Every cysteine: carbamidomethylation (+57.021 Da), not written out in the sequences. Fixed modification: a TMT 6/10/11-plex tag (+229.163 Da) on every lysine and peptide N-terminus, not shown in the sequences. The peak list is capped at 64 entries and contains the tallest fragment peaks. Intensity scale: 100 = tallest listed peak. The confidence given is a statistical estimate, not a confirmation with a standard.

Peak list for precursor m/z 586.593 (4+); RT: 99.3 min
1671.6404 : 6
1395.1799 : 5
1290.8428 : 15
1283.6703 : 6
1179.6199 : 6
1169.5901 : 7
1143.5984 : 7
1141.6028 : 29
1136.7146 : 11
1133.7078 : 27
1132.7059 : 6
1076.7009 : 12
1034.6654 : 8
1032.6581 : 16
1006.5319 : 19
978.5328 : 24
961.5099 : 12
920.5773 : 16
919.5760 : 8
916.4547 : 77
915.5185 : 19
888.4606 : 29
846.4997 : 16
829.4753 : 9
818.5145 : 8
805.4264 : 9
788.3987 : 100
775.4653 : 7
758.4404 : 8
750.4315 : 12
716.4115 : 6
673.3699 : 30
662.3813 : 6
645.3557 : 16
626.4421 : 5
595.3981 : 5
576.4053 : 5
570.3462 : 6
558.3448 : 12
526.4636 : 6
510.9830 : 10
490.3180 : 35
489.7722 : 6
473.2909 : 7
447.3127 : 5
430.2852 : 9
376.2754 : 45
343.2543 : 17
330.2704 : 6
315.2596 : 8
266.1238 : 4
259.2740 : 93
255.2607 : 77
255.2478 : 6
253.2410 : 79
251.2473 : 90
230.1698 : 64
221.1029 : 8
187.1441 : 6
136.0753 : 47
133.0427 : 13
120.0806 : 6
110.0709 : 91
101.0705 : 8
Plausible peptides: {"LSQDDQHTITELKK": 0.99}
Formula: C94[13C]12H178N23[15N]3O32 | Share of listed intensity explained: 38% | Protein's organism: Mytilus galloprovincialis | Measured neutral mass: 2342.343 Da
Fragment ions: y1 at 376.28 | y5 at 1076.70 | y6(2+) at 595.40 | y7 at 1290.84 | b1 at 343.25 | b2 at 430.29 | b3 at 558.34 | b4 at 673.37 | b5 at 788.40 | b6 at 916.45 | a1 at 315.26 | a6 at 888.46 | imm(Q) at 101.07 | imm(H) at 110.07 | cleaved tag at 230.17

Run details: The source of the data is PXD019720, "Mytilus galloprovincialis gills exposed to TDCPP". The sample under study is from Mytilus galloprovincialis. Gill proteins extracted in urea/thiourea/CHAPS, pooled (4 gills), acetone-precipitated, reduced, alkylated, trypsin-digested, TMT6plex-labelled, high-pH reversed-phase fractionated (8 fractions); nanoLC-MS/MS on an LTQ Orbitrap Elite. Recorded for this sample: run type: fraction series; material: gills; mixed conditions: control, solvent control (acetone) and TDCPP 10 µg/L at 7 and 28 days; extract: high pH reversed-phase peptide fraction; fraction: fraction 6. Protease for the digest: trypsin. Data acquired on LTQ Orbitrap Elite.